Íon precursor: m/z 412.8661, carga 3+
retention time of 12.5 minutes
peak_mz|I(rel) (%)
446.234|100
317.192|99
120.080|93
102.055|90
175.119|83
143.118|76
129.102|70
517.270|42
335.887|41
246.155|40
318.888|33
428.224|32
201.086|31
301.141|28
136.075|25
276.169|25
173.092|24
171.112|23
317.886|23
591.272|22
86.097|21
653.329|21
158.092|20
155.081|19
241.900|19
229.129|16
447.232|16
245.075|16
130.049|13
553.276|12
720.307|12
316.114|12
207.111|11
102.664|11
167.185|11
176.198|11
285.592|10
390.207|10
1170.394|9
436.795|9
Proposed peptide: FKAEDEAEAAR
Chance of being right: 98%
Other possibilities: none
Calculated monoisotopic mass: 1235.5782 Da; Error: -1.4 ppm; Backbone bonds with an ion: 7 of 10; Precursor neutral mass: 1235.576 Da; Order taken from the database: F1-K2, A3-D5
Peaks accounted for:
imm(E) 102.055
imm(F) 120.080
y1-NH3 158.092
internal AE-CO 173.092
y1 175.119
internal AE 201.086
y2-NH3 229.129
internal ED 245.075
y2 246.155
b2 276.169
internal AED 316.114
y3 317.192
y4-H2O 428.224
y4 446.234
y5 517.270
b5 591.272

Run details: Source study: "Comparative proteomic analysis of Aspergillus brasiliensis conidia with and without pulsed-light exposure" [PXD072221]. Sample organism: Aspergillus brasiliensis CBS 101740. Proteins briefly migrated in SDS-PAGE, excised as a single band, cysteines alkylated, trypsin digested; label-free LC-MS/MS on a Q Exactive HF. Recorded for this sample: strain: CBS 101740; material: conidia; treatment: pulsed light; dose: 1.24 J/cm2. Digestion protease: trypsin. Instrument used: Q Exactive HF.